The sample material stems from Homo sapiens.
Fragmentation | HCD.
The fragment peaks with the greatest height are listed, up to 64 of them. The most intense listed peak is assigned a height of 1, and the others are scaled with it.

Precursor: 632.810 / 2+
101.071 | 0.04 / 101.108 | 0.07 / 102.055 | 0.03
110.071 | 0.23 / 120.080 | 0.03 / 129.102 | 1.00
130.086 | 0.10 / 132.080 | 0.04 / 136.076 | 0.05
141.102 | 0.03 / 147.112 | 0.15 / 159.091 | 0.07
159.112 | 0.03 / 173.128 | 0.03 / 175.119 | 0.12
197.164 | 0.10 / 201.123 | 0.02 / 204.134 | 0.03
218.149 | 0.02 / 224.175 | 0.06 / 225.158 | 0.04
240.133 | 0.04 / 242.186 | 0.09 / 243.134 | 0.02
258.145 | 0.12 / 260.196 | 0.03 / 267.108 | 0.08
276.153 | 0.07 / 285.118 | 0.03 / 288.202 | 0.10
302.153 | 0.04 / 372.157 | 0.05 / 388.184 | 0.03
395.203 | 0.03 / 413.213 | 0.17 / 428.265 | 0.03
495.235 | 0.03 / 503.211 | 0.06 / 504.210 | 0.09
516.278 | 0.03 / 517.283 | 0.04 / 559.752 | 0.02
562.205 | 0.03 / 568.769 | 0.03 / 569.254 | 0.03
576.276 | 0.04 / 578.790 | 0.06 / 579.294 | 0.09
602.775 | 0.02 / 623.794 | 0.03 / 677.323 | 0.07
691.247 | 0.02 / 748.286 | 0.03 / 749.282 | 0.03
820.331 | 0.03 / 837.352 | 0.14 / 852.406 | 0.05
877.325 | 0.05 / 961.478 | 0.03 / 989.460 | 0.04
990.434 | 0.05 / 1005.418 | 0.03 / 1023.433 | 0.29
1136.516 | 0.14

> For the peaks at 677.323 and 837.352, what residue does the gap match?
gap=160.029; residue=cysteine (C) with carbamidomethylation; residue mass=160.031

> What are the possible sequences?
{"KLWC[+57.0215]TYHEK": "firm"}

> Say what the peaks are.
129.102 -> y1-H2O, 1023.433 -> y7, 110.071 -> H immonium, 413.213 -> y3, 147.112 -> y1, 837.352 -> y6, 1136.516 -> y8, 258.145 -> y2-H2O, 130.086 -> y1-NH3, 242.186 -> b2, 267.108 -> internal HE, 159.091 -> W immonium, 276.153 -> y2, 101.108 -> a1, 677.323 -> y5, 224.175 -> b2-H2O, 503.211 -> y7-H2O(2+), 852.406 -> b6, 136.076 -> Y immonium, 576.276 -> y4, 225.158 -> b2-NH3, 989.460 -> b7, 495.235 -> b7(2+), 102.055 -> E immonium, 820.331 -> y6-NH3, 1005.418 -> y7-H2O, 428.265 -> b3, 395.203 -> y3-H2O, 562.205 -> internal C[+57.0215]TYH, 559.752 -> b8(2+)

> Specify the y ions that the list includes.
y1, y2, y3, y4, y5, y6, y7 and y8.